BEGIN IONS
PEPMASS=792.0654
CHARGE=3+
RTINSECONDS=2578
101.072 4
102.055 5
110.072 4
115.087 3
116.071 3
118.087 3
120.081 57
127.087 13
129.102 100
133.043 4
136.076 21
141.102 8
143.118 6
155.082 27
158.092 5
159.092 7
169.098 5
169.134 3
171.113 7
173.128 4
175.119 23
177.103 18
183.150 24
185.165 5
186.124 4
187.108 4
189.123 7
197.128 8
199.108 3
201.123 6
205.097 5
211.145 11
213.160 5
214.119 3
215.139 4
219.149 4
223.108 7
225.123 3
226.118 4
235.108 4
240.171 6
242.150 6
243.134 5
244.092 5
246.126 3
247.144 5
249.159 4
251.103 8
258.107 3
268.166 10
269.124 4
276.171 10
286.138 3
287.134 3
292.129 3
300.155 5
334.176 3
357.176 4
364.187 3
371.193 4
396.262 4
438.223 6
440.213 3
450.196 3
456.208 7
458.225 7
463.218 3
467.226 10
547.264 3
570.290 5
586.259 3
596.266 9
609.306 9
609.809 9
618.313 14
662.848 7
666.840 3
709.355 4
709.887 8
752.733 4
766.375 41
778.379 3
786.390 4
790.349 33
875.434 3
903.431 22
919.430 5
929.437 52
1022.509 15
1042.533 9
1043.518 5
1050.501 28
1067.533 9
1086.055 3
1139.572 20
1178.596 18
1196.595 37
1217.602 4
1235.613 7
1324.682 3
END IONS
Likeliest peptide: GFGERQDLFKGPIYGIEYER [0.99]
Modified residues: none | Molecular formula: C109H160N28O32 | Monoisotopic mass: 2373.1753 Da | Precursor error: -0.4 ppm | Bonds covered: 14 of 19 | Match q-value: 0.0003 | Neutral mass: 2373.174 Da
Labelled peaks:
120.081  imm F
929.437  y7
766.375  y6
1196.595  y10
790.349  b7
1050.501  b9
155.082  internal GP
183.150  internal PI-CO
175.119  y1
903.431  b8
136.076  imm Y
1139.572  y9
177.103  a2
1178.596  b10
1022.509  a9
618.313  b11 2+
127.087  internal GP-CO
211.145  internal PI
467.226  y3
276.171  internal FK
268.166  internal GPI
596.266  y4
609.809  b11-H2O 2+ 13C
609.306  b11-H2O 2+
171.113  internal GI
662.848  y11 2+
1235.613  b11
143.118  internal GI-CO
570.290  y9 2+
205.097  b2
158.092  y1-NH3
300.155  internal GIE
244.092  internal QD
102.055  imm E
243.134  internal IE
786.390  precursor-NH3 3+
101.072  imm Q
1217.602  b11-H2O
396.262  internal KGPI
357.176  internal QDL
709.355  y5
215.139  internal IE-CO
186.124  internal KG
287.134  y2-NH3
463.218  internal YGIE
1324.682  y11
547.264  b5
666.840  b12 2+
225.123  internal IE-H2O
334.176  internal IYG
875.434  a8
450.196  y3-NH3

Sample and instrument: The sample was obtained from Macrostomum lignano. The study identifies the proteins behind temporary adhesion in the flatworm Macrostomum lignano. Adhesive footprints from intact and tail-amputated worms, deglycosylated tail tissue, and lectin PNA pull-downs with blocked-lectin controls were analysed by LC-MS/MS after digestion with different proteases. Recorded for this sample: strain: DV1. Proteolysis was carried out with trypsin. The measurements used Q Exactive as the mass spectrometer and HCD for fragmentation.